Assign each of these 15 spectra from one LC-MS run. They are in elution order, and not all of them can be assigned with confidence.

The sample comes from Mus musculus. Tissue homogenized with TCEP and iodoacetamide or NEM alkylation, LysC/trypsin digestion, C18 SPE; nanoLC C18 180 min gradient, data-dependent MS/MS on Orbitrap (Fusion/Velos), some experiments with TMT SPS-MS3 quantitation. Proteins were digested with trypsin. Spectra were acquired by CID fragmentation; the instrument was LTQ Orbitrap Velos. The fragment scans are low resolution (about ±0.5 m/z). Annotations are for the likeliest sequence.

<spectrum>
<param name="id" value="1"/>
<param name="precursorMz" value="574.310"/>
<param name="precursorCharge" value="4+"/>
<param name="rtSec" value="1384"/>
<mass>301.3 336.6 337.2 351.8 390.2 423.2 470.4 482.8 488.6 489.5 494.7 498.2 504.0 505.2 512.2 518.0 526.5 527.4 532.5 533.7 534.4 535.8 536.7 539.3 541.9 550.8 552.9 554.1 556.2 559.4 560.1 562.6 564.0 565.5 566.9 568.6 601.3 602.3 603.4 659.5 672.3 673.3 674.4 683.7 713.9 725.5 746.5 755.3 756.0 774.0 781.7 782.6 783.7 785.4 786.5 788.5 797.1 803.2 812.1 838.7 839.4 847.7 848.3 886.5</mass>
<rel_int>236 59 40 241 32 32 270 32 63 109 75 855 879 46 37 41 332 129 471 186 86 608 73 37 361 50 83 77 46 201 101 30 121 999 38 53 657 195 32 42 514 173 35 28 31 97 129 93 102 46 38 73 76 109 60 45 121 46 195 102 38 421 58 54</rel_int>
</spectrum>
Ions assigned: y4+ (390.2); y6+ +PN (601.3); y7+ +A (672.3); y8+ +I (785.4); y9+ +T (886.5); y14++ (797.1); b2++ +[TMT6plex]-K[TMT6plex]N[Deamidated] (351.8); b8++ (755.3); b9++ +I (812.1); b9+++ (541.9); b10++ +A (847.7); b10+++ (565.5); b8-H2O++ (746.5); b10-H2O++ (838.7); a1+ (559.4); y6++ or y3-H2O+ (301.3); y5+ or b8+++ (504.0); y6+ isotope (602.3); y7+ isotope (673.3); y8+ isotope (786.5)
Assignment: [TMT6plex]-K[TMT6plex]N[Deamidated]NIHC[Nethylmaleimide]NTIAPNAGSR
Posterior probability: 85%
Lower-ranked matches: [TMT6plex]-K[TMT6plex]NN[Deamidated]IHC[Nethylmaleimide]NTIAPNAGSR (prob. 5%); [TMT6plex]-K[TMT6plex]NNIHC[Nethylmaleimide]N[Deamidated]TIAPNAGSR (prob. 5%)
Localization is not certain.

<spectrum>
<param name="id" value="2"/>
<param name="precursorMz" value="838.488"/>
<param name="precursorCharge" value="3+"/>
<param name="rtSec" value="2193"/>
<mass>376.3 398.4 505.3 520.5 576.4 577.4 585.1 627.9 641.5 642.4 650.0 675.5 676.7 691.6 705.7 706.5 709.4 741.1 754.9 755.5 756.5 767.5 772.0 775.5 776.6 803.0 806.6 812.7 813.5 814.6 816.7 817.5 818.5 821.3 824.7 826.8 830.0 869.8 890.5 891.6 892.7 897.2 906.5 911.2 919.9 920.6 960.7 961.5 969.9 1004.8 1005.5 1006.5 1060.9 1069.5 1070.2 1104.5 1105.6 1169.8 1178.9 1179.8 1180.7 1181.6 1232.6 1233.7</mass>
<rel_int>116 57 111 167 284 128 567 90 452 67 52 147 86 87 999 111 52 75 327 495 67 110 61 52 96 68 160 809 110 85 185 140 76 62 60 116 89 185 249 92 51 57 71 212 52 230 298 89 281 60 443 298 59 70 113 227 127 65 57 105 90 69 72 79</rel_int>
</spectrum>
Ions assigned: y1+ +K[TMT6plex] (376.3); y2+ +E (505.3); y3+ +A (576.4); y4+ +V (675.5); y7+ +GGT (890.5); y8+ +N[Deamidated] (1005.5); y9+ +V (1104.5); y10+ +Q (1232.6); b3++ +[TMT6plex]-K[TMT6plex]AH (398.4); b5++ +LM (520.5); b6++ +E (585.1); b7++ +I (641.5); b8++ +Q (705.7); b9++ +V (754.9); b10++ +N[Deamidated] (812.7); b12++ +GG (869.8); b14++ +TV (969.9); b16++ +AE (1069.5); b13-H2O++ (911.2); b14-H2O++ (960.7); a3+ (767.5); y3+ isotope (577.4); y8+ isotope (1006.5); y9+ isotope (1105.6)
Assignment: [TMT6plex]-K[TMT6plex]AHLMEIQVN[Deamidated]GGTVAEK[TMT6plex]
Posterior probability: 98%
Lower-ranked matches: none

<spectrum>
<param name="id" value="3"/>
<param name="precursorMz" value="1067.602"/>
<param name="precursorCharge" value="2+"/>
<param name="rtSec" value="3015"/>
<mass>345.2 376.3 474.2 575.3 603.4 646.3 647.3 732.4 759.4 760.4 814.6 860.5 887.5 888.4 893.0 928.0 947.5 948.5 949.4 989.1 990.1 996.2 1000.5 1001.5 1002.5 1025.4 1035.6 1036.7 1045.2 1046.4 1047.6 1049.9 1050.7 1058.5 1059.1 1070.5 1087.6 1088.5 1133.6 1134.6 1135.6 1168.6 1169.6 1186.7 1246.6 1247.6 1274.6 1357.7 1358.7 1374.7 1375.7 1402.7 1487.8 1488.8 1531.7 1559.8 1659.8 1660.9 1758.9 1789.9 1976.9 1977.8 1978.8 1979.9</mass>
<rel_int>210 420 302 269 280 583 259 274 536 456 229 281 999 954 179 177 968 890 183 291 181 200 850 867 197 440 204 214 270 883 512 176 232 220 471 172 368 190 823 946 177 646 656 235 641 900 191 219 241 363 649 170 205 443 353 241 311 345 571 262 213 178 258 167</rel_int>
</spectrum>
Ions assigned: y1+ +K[TMT6plex] (376.3); y3+ +QV (603.4); y4+ +E (732.4); y5+ +Q (860.5); y6+ +S (947.5); y7+ +V (1046.4); y8+ +S (1133.6); y9+ +L (1246.6); y10+ +Q[Deamidated] (1375.7); y11+ +L (1488.8); y12+ +A (1559.8); y13+ +T (1660.9); y14+ +E (1789.9); b1+ +[TMT6plex]-D (345.2); b2+ +E (474.2); b3+ +T (575.3); b4+ +A (646.3); b5+ +L (759.4); b7+ +Q[Deamidated]L (1001.5); b10+ +SVS (1274.6); b11+ +Q (1402.7); b12+ +E (1531.7); b13+ +Q (1659.8); b14+ +V (1758.9); y10-H2O+ (1357.7); y10-NH3+ (1358.7); b8-H2O+ (1070.5); b9-H2O+ (1169.6); prec-H2O++ (1058.5); b4+ isotope (647.3); b7+ isotope (1002.5); y7+ isotope (1047.6)
Assignment: [TMT6plex]-DETALQ[Deamidated]LSVSQEQVK[TMT6plex]
Posterior probability: 45%
Lower-ranked matches: [TMT6plex]-DETALQLSVSQ[Deamidated]EQVK[TMT6plex] (prob. 35%); [TMT6plex]-DETALQLSVSQEQVK[TMT6plex] as its M+1 isotope (prob. 5%)
Deamidation and a 13C precursor both add about 1 Da.

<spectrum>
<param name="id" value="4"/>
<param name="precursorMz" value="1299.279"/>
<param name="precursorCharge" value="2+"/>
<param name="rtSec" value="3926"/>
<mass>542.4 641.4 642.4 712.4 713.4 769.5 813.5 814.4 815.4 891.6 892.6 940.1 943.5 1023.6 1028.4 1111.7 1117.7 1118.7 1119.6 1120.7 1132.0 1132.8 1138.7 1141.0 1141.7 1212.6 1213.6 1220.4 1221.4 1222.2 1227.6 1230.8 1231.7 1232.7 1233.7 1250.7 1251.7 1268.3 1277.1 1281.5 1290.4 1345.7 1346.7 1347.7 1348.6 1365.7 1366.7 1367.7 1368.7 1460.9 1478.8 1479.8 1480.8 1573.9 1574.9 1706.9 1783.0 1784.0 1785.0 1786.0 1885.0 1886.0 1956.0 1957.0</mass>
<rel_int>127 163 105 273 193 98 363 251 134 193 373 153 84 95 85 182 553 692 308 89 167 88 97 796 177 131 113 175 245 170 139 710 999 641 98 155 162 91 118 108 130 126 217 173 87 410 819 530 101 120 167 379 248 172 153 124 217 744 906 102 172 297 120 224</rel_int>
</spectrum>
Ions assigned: y4+ (891.6); y6+ +PE (1117.7); y7+ +L (1230.8); y8+ +D (1345.7); y12+ (1783.0); b3+ +[TMT6plex]-SPQ (542.4); b4+ +V (641.4); b5+ +A (712.4); b6+ +T (813.5); b8+ +PL (1023.6); b10+ +NL (1250.7); b11+ +D (1365.7); b12+ +L (1478.8); b12-H2O+ (1460.9)
Assignment: [TMT6plex]-SPQVATPLNLDLPESAK[TMT6plex]K[TMT6plex] as its M+2 isotope
Posterior probability: 65%
Lower-ranked matches: [TMT6plex]-SPQVATPLN[Deamidated]LDLPESAK[TMT6plex]K[TMT6plex] as its M+1 isotope (prob. 30%)
Deamidation and a 13C precursor both add about 1 Da.

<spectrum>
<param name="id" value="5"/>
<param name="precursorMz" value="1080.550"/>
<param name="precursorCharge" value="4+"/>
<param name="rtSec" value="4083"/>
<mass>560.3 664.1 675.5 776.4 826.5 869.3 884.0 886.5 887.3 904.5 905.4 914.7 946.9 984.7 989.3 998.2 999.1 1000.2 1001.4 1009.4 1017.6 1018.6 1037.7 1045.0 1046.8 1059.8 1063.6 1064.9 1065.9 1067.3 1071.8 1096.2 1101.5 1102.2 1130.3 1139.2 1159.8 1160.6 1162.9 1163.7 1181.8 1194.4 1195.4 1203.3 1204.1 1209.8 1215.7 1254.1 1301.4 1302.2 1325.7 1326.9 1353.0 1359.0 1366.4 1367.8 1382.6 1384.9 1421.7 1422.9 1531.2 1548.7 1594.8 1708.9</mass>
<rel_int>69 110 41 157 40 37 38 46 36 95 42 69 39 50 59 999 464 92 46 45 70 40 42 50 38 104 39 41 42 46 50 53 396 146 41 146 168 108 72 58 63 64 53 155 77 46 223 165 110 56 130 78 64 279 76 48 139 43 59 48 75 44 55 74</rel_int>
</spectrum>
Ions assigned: y6+ (560.3); y7+ +N[Deamidated] (675.5); y8+ +T (776.4); y9+ +Q (904.5); y10+ +L (1017.6); y22++ (1162.9); b7++ (664.1); b13++ (998.2); b14++ +P (1046.8); b16++ +PE (1159.8); b17++ +S (1203.3); b19++ +PV (1301.4); b24++ (1594.8); y9-H2O+ (886.5); y25-H2O++ (1325.7); y9+ isotope (905.4); y10+ isotope (1018.6)
Assignment: [TMT6plex]-ETPSC[Nethylmaleimide]PK[TMT6plex]PVQDTQPPESPVENSEQLLQTN[Deamidated]SGAVAR as its M+1 isotope
Posterior probability: 75%
Lower-ranked matches: none

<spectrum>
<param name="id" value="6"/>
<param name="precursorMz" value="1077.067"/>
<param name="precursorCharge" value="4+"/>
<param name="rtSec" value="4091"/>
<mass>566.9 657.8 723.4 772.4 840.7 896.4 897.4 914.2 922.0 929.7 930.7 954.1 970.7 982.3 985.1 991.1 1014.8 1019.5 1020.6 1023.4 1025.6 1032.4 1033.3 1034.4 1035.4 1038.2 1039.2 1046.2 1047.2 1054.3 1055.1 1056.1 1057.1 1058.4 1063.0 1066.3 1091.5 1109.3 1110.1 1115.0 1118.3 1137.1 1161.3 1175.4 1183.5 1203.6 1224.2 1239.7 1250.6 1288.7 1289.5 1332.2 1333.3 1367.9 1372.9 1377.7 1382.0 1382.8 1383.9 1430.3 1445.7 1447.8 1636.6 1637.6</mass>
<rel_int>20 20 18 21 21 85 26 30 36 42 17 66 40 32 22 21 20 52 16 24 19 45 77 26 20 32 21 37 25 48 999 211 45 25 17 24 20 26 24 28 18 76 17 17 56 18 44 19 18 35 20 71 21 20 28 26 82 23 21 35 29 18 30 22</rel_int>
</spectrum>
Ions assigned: y7+ (896.4); y8+ +H (1033.3); b18++ (1224.2); b21++ or y24++ (1382.0); y7+ isotope (897.4); y8+ isotope (1034.4)
Assignment: [TMT6plex]-EGK[TMT6plex]PVYISLPHFLHASPDVSEPIEGLHPNEDEHR as its M+1 isotope
Posterior probability: 98%
Lower-ranked matches: none

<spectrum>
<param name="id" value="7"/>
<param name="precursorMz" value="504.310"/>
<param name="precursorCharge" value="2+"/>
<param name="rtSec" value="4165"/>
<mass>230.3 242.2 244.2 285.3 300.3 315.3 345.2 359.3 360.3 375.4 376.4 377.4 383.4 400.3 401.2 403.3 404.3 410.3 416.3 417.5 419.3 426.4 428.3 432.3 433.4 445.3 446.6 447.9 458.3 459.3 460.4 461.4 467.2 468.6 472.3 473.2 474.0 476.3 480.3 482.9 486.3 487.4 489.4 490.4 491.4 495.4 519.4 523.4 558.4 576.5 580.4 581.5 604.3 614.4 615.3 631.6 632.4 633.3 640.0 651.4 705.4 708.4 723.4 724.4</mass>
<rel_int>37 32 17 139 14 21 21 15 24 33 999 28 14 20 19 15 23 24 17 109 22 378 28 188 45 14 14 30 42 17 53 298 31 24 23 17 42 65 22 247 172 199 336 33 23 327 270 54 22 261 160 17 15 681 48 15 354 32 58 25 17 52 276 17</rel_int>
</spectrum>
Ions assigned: y1+ +K[TMT6plex] (376.4); y2+ +L (489.4); y3+ +S (576.5); y4+ +F (723.4); y6++ +GN (447.9); b3+ +LGN (285.3); b4+ +F (432.3); b5+ +S (519.4); b6+ +L (632.4); y3-H2O+ (558.4); b6-H2O+ (614.4); a4+ (404.3); prec-H2O++ (495.4); y1+ isotope (377.4); b4+ isotope (433.4); y2+ isotope (490.4); b6+ isotope (633.3); y4+ isotope (724.4)
Assignment: LGNFSLK[TMT6plex]
Posterior probability: 99%
Lower-ranked matches: none

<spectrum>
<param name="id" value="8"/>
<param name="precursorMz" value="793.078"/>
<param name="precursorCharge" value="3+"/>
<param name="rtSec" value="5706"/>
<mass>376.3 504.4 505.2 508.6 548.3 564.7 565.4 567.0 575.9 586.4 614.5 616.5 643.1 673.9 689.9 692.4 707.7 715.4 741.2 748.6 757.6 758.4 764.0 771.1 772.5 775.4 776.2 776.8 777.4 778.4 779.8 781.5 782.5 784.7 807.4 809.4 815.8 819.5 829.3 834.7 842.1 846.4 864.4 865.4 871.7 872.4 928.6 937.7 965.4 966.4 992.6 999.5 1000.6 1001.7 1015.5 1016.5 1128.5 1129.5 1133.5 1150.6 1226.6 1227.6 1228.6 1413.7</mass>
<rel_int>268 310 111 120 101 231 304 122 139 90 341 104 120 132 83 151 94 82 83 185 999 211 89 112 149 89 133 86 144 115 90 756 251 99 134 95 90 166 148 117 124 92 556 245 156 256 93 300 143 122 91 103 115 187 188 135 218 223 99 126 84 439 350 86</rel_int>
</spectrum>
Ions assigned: y1+ +K[TMT6plex] (376.3); y2+ +Q (504.4); y4+ +GM (692.4); y5+ +N[Deamidated] (807.4); y6+ +G (864.4); y7+ +T (965.4); y9+ +GQ (1150.6); y9++ (575.9); y12++ +WIV (775.4); b5+ (829.3); b6+ +W (1015.5); b7+ +I (1128.5); b8+ +V (1227.6); b8++ (614.5); b9++ +G (643.1); b11++ +QT (757.6); b14++ +GN[Deamidated]G (872.4); b15++ +M (937.7); b16++ +Q (1001.7); y6-H2O+ (846.4); y9-NH3+ (1133.5); b11-H2O++ (748.6); b15-H2O++ (928.6); b16-H2O++ (992.6); y2+ isotope (505.2); y6+ isotope (865.4); b6+ isotope (1016.5); b8+ isotope (1228.6)
Assignment: [TMT6plex]-TFMGYWIVGQTGN[Deamidated]GMQK[TMT6plex]
Posterior probability: 98%
Lower-ranked matches: none

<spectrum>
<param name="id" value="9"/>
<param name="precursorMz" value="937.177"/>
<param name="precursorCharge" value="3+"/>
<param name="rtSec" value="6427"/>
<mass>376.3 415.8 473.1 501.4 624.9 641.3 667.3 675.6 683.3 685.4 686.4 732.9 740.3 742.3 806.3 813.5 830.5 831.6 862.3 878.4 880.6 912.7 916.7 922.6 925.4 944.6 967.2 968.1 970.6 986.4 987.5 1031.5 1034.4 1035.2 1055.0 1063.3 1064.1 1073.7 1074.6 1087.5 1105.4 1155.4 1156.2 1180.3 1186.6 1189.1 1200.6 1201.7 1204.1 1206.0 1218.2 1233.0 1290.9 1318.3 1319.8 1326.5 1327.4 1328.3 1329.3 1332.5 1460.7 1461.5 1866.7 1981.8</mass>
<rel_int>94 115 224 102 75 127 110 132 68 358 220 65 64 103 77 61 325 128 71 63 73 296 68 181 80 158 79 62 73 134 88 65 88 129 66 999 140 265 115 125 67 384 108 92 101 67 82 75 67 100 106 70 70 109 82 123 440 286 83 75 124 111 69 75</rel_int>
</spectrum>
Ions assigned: y1+ +K[TMT6plex] (376.3); y3+ +PK[TMT6plex] (830.5); y3++ (415.8); y4+ +N (944.6); y4++ (473.1); y5+ +E (1073.7); y7++ +YL (675.6); y10++ +LME (862.3); y11++ +T (912.7); y15++ (1155.4); y16++ +T (1206.0); b3+ +[TMT6plex]-GIT (501.4); b7+ (986.4); b8+ +T (1087.5); b9+ +L (1200.6); b11+ +ME (1460.7); b4-H2O+ (685.4); y3+ isotope (831.6); b7+ isotope (987.5); y5+ isotope (1074.6); b9+ isotope (1201.7); b11+ isotope (1461.5)
Assignment: [TMT6plex]-GITW[Oxidation]GE[Dehydrated]DTLMEYLENPK[TMT6plex]K[TMT6plex]
Posterior probability: 85%
Lower-ranked matches: none

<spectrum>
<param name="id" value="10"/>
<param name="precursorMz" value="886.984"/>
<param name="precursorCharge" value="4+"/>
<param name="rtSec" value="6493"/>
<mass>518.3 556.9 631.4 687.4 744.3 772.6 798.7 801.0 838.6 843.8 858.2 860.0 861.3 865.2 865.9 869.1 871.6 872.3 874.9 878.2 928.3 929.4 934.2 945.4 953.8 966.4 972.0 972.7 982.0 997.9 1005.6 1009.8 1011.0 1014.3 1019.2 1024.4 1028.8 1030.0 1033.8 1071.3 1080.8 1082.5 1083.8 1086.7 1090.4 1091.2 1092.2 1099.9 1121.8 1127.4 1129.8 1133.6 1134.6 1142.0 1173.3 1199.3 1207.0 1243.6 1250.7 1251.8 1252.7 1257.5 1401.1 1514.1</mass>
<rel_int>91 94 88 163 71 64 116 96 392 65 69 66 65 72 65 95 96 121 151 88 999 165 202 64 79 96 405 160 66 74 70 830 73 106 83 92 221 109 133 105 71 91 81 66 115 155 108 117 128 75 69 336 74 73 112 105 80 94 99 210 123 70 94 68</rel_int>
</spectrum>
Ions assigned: y5+ (518.3); y6+ +L (631.4); y7+ +L (744.3); y18++ (1080.8); y20++ +PS (1173.3); b4+ (687.4); b7+ +PGS (928.3); b19++ (1207.0); b23++ (1401.1); b25++ +LL (1514.1); y10-NH3+ (1014.3); y17++ or b8-NH3+ (1024.4); b7+ isotope (929.4)
Assignment: [TMT6plex]-QMVVPGSLASPSLK[TMT6plex]EDNSLTSTVLLGQGEQ as its M+1 isotope
Posterior probability: 65%
Lower-ranked matches: none

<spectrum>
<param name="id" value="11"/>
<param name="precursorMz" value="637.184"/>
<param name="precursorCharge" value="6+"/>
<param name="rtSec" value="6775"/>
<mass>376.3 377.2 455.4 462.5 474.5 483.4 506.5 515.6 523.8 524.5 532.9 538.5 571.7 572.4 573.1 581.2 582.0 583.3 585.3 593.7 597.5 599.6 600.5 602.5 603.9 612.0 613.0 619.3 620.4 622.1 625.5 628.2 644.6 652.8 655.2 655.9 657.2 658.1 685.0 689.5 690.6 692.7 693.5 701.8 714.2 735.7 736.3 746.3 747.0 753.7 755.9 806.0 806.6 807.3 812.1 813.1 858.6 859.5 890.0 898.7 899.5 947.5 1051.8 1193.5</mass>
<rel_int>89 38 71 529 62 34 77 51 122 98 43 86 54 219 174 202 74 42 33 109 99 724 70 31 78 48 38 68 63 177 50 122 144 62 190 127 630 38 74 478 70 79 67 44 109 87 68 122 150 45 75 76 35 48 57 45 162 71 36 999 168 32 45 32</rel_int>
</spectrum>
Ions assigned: y1+ +K[TMT6plex] (376.3); y7++ (538.5); y9++ +PD (644.6); y13++ (858.6); b2+ +[TMT6plex]-YL (506.5); b4+ +WD (807.3); b8+ (1193.5); b8++ (597.5); b14++ (1051.8); b6-H2O+ (947.5)
Assignment: [TMT6plex]-YLWDASVEPDPEK[TMT6plex]IPSFPPDLGFPERK[TMT6plex] as its M+1 isotope
Posterior probability: 60%
Lower-ranked matches: none

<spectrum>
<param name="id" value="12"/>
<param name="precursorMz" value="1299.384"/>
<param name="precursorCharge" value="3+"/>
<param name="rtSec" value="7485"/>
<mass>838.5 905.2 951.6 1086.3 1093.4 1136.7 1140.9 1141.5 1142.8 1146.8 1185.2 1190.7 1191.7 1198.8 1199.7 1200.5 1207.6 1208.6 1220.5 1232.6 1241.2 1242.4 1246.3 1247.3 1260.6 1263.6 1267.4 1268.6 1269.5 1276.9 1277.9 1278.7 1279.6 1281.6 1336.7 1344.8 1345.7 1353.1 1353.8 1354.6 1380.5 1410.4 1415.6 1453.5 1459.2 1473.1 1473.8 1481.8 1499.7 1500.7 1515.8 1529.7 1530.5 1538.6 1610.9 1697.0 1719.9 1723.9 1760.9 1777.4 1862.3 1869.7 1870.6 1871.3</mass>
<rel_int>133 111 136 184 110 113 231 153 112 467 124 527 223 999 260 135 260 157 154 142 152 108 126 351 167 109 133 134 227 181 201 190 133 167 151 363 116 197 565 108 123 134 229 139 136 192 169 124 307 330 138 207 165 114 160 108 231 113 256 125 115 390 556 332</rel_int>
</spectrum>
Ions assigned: y5+ (838.5); y6+ +L (951.6); y8+ +GQ (1136.7); y9+ +A (1207.6); y10+ +E (1336.7); y11+ +Y (1499.7); y19++ (1353.1); y23++ (1719.9); y23+++ (1146.8); y24++ +D (1777.4); y24+++ (1185.2); b6+ (1190.7); b10+ (1723.9); b13++ +TVK[TMT6plex] (1141.5); b14++ +D (1198.8); b16++ +YE (1344.8); b17++ +A (1380.5); b19++ +GQ (1473.1); b20++ +L (1529.7); b21++ +Y (1610.9); b22+++ +G (1093.4); b24++ +LE (1760.9); y11-H2O+ (1481.8); b6+ isotope (1191.7); y9+ isotope (1208.6); y11+ isotope (1500.7)
Assignment: [TMT6plex]-LDIFK[TMT6plex]DFQEETVK[TMT6plex]DYEAGQLYGLEK[TMT6plex] as its M+1 isotope
Posterior probability: 98%
Lower-ranked matches: none

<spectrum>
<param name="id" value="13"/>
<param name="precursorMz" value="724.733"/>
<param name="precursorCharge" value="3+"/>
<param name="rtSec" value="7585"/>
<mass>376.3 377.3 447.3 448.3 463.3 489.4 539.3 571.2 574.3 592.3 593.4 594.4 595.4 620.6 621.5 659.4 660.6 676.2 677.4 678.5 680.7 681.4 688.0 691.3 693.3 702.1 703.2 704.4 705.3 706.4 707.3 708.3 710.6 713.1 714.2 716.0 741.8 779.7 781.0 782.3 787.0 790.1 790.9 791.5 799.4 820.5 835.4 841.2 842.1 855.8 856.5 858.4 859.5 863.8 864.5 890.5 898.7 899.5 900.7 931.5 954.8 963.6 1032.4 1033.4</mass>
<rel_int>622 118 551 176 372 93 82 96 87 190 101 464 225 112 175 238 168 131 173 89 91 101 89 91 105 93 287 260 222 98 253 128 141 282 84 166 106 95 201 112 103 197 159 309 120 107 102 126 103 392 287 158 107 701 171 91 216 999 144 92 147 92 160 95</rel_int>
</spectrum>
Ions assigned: y1+ +K[TMT6plex] (376.3); y2+ +A (447.3); y3+ +F (594.4); y5+ +LQ (835.4); y9++ (621.5); y15++ (954.8); b5+ (592.3); b8+ +EPI (931.5); b9+ +T (1032.4); b14++ (790.1); b15++ +F (863.8); b5-H2O+ (574.3); y1+ isotope (377.3); y2+ isotope (448.3); y3+ isotope (595.4); b9+ isotope (1033.4)
Assignment: TYLDVEPITGFTLQFAK[TMT6plex]
Posterior probability: 99%
Lower-ranked matches: none

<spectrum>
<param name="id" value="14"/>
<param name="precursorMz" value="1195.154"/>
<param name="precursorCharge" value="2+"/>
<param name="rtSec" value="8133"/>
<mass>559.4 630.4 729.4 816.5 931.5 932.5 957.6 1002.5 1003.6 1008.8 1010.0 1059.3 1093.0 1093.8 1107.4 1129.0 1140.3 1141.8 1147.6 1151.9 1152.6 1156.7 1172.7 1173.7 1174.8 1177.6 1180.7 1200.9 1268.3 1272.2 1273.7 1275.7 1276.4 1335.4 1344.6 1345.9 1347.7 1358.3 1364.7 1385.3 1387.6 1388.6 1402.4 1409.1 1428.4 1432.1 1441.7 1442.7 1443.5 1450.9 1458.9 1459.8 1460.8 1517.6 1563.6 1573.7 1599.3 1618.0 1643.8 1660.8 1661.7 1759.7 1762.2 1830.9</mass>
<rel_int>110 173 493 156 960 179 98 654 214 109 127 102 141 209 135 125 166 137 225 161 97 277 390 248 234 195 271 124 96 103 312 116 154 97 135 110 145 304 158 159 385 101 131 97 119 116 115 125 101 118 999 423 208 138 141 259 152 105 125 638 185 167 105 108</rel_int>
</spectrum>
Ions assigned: y9+ (1002.5); y12+ +GVD (1273.7); y13+ +A (1344.6); y14+ +N (1458.9); y15+ +N[Deamidated] (1573.7); y16+ +S (1660.8); y17+ +V (1759.7); y18+ +A (1830.9); b3+ +[TMT6plex]-DLT (559.4); b4+ +A (630.4); b5+ +V (729.4); b6+ +S (816.5); b7+ +N[Deamidated] (931.5); b12+ (1387.6); y14-NH3+ (1441.7); y16-NH3+ (1643.8); b10-NH3+ (1156.7); b7+ isotope (932.5); y9+ isotope (1003.6); b12+ isotope (1388.6); y14-NH3+ isotope (1442.7); y14+ isotope (1459.8); y16+ isotope (1661.7)
Assignment: [TMT6plex]-DLTAVSN[Deamidated]NAGVDNFGLGLLLR
Posterior probability: 95%
Lower-ranked matches: none

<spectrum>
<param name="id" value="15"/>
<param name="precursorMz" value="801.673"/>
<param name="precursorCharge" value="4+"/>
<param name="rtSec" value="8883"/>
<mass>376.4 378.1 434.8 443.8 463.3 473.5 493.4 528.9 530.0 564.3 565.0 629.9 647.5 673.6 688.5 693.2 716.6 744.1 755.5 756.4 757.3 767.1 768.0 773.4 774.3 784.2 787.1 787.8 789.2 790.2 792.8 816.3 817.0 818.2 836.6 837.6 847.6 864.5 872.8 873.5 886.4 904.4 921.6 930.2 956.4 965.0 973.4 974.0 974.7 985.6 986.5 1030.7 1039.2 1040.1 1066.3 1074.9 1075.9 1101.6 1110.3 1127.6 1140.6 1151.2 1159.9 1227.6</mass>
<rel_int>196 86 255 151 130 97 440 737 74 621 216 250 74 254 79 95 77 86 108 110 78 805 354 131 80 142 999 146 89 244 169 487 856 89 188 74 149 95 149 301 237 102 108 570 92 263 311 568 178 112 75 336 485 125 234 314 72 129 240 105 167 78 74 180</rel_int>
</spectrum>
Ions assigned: y4+ (564.3); y5+ +E (693.2); y6+ +P (790.2); y7+ +N (904.4); y13++ (767.1); y14++ +V (816.3); y15++ +L (872.8); y16++ +N (930.2); y17++ +S (973.4); y18++ +M (1039.2); y19++ +A (1074.9); y20++ +A (1110.3); y21++ +V (1159.9); b5+ (773.4); b6+ +I (886.4); b7+ +V (985.6); b8++ +A (528.9); b9+ +A (1127.6); b13++ (787.1); b14++ +V (836.6); b5+ isotope (774.3); b7+ isotope (986.5)
Assignment: [TMT6plex]-EAIETIVAAMSNLVPPVELANPENQFR with a sodium ion in place of a proton (+21.982 Da); the site is not settled
Posterior probability: 90%
Lower-ranked matches: none